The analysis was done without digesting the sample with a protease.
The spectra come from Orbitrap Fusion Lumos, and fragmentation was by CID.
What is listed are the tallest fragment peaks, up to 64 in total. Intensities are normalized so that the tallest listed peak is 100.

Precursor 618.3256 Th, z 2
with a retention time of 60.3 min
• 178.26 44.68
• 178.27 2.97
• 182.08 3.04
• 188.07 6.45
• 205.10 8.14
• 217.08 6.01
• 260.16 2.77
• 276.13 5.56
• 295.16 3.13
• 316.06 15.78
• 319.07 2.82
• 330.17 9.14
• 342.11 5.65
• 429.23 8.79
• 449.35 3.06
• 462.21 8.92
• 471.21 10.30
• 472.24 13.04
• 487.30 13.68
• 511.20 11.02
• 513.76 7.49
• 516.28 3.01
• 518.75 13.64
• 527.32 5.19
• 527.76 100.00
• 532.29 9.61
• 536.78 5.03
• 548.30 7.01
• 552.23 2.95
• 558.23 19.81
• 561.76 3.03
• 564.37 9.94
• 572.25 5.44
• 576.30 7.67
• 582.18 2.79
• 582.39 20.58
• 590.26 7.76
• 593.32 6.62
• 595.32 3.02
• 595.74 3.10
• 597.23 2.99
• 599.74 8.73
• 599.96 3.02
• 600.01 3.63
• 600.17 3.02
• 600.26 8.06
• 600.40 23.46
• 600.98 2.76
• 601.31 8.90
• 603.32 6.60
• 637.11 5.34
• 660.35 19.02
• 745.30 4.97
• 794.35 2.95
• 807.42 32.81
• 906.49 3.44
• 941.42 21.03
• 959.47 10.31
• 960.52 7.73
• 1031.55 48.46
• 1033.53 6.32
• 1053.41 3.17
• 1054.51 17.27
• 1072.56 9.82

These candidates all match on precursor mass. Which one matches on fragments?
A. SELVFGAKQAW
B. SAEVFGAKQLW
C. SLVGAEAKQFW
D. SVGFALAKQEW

A, SELVFGAKQAW. Matched fragment ions of the b and y series: 14 for A, 3 for B, 3 for C and 3 for D.

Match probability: 99%
Ion assignments:
y1: 205.10
y2: 276.13
y4: 532.29
y5: 603.32
y6: 660.35
y7: 807.42
y8: 906.49
b2: 217.08
b3: 330.17
b4: 429.23
b5: 576.30
b9: 960.52
b10: 1031.55
b10²⁺: 516.28